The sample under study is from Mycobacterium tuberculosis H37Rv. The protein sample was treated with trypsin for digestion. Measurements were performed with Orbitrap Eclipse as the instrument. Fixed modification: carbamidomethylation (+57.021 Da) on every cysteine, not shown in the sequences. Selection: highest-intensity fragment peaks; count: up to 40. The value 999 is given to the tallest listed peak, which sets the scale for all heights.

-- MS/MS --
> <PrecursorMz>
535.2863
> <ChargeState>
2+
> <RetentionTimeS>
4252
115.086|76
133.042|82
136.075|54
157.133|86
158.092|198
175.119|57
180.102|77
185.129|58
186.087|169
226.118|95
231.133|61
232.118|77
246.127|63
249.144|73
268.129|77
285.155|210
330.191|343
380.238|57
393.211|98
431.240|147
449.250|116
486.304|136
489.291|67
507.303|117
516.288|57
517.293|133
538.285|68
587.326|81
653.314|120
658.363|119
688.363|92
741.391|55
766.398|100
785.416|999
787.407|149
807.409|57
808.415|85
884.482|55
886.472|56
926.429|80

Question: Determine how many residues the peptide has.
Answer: It contains 10 residues.

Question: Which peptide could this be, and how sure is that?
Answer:
1) NAVPSDLTPR, 99%

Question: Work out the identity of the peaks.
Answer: y7+ at 785.416; b3+ at 285.155; a2+ at 158.092; b2+ at 186.087; y4+ at 486.304; y7++ at 393.211; y6+ at 688.363; b3-NH3+ at 268.129; y1+ at 175.119; y8+ at 884.482
Probably mixed in: ALVEAAGGQVR (2+, m/z 535.80): b2+ at 185.129; y5+ at 516.288; y6+ at 587.326; y7+ at 658.363; y8+ at 787.407; y9+ at 886.472